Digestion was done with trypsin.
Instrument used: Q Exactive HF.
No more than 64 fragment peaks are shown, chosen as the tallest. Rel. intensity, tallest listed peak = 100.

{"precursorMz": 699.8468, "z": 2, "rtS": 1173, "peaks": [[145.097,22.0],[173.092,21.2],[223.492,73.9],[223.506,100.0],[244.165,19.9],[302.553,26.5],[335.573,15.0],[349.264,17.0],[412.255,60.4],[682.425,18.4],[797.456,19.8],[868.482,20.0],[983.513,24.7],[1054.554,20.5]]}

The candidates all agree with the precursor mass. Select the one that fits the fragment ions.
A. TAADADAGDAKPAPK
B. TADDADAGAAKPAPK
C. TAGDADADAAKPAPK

The answer is C. The b and y ions that match come to 3 for A, 4 for B and 8 for C.

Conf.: confident
Assignments: 412.255 (y_4) | 983.513 (y_10) | 145.097 (a_2) | 173.092 (b_2) | 1054.554 (y_11) | 868.482 (y_9) | 244.165 (y_2) | 797.456 (y_8) | 682.425 (y_7)